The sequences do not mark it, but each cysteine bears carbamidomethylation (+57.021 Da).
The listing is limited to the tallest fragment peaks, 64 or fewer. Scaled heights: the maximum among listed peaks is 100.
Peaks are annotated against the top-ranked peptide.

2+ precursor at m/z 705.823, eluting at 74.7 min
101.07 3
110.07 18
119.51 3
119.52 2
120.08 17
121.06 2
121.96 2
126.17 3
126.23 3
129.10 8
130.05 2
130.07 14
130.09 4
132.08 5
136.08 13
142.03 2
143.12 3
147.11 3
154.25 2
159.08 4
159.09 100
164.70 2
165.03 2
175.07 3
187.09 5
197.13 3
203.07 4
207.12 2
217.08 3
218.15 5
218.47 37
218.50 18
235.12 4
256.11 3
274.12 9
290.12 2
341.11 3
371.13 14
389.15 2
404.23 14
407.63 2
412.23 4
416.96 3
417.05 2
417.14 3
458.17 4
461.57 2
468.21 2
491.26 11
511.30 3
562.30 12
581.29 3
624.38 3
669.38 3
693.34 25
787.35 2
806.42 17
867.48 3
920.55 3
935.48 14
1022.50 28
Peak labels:
| m/z | ion |
|---|---|
| 147.11 | y1 +K |
| 218.15 | y2 +A |
| 404.23 | y3 +W |
| 491.26 | y4 +S |
| 562.30 | y5 +A |
| 693.34 | y6 +M |
| 806.42 | y7 +I |
| 935.48 | y8 +E |
| 1022.50 | y9 +S |
| 203.07 | b2 +DS |
| 389.15 | b3 +W |
| 129.10 | y1-H2O |
| 130.09 | y1-NH3 |
| 371.13 | b3-H2O |
| 458.17 | b4-H2O |
| 175.07 | a2 |
| 159.08 | int(AS) |
| 217.08 | int(SE) |
| 256.11 | int(SW-H2O) |
| 274.12 | int(SW) |
| 290.12 | int(MAS) |
| 159.09 | immonium W |
Suggested sequence: DSWSEIMASWAK (firm)
Share of listed intensity explained: 58%; Bonds covered: 10 of 11; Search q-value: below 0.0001; Protein match: Acetyl-CoA carboxylase, isoform A (Acc, A1Z784); Protein's organism: Drosophila melanogaster; Stretches of unproven order: D1-S2

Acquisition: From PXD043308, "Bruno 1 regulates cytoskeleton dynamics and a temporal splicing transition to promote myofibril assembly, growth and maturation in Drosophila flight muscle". Species of origin: Drosophila melanogaster. Proteins were proteolysed with trypsin. For these measurements the instrument was Q Exactive HF and fragmentation was done by HCD.